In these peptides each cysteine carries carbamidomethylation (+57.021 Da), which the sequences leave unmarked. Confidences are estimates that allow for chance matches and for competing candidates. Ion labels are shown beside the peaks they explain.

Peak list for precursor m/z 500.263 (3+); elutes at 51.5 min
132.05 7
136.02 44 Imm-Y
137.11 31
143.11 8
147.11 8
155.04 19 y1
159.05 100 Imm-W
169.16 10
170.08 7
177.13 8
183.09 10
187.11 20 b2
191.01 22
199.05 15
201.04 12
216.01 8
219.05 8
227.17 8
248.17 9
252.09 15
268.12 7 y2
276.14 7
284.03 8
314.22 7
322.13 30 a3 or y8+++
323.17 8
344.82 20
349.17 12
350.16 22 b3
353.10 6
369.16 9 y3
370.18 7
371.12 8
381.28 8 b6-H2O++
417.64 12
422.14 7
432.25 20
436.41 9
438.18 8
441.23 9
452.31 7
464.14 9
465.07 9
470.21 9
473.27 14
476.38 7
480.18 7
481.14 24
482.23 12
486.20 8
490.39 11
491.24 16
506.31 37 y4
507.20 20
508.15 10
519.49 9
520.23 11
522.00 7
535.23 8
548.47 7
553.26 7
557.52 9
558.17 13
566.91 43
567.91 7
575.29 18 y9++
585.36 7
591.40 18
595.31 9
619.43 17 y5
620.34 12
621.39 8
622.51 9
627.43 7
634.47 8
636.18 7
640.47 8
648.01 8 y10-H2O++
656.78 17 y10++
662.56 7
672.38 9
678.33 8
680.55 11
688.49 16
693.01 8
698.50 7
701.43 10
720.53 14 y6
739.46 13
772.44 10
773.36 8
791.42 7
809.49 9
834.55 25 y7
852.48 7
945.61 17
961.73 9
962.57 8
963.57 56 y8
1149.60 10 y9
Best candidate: SVYWENTLHTLK(+8)
Estimated confidence: confident, 99%
Modifications: a heavy SILAC label on K12
Elemental formula: C63[13C]6H103N15[15N]2O20
Calculated mass: 1497.7707 Da
Bond coverage: 10 of 11
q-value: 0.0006
Protein's organism: Homo sapiens
Residues whose order the peaks leave open: S1-V2

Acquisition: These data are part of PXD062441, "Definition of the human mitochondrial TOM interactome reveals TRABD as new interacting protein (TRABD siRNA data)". Source species: Homo sapiens. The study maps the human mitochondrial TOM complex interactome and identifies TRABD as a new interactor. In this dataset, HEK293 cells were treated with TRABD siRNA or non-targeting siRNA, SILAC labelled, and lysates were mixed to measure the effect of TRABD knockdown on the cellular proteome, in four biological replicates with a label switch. Experimental condition: strain: HEK293 Flp-In T-REx; material: whole cell lysate; medium: SILAC DMEM high glucose with 10% dialyzed FBS; time: 72 h after siRNA transfection; silac mix: TRABD siRNA versus non-targeting siRNA. Protein cleavage by trypsin. Mass spectrometer: Orbitrap Ascend. Fragmentation method: HCD. Fragment masses are of low resolution, good to about 0.5 m/z.